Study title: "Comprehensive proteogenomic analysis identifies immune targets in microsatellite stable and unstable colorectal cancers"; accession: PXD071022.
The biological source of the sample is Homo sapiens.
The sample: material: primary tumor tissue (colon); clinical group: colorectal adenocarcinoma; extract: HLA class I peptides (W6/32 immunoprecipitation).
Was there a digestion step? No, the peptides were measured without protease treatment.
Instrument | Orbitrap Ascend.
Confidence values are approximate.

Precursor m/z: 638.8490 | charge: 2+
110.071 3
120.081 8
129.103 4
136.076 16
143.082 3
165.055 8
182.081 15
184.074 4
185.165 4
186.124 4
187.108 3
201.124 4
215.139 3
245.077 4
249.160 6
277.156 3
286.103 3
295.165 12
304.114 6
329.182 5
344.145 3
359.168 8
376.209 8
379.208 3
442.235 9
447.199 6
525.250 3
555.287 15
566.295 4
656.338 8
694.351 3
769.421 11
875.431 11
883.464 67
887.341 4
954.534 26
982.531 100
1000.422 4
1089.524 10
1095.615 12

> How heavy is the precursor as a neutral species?
In daltons, 1275.683, from (m/z − 1.00728) × 2.

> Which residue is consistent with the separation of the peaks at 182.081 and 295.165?
Peak-to-peak difference 113.084; matches leucine or isoleucine (L/I), residue mass 113.084.

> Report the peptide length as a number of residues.
11 residues.

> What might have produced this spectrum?
RSDPVTLNVLY
Certainty: 99%

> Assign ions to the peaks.
136.076 → Y immonium
182.081 → y1
201.124 → VT internal
215.139 → TL internal
277.156 → y2-H2O
295.165 → y2
329.182 → TLN internal
359.168 → b3
376.209 → b7-H2O++
442.235 → b8++
555.287 → b5
656.338 → b6
769.421 → b7
883.464 → b8
954.534 → a9
982.531 → b9
1095.615 → b10
Another precursor seems to contribute: STDVSDLLHQY, 2+, precursor 639.30. Ions: b3 304.114, y3 447.199, y7 875.431, y9 1089.524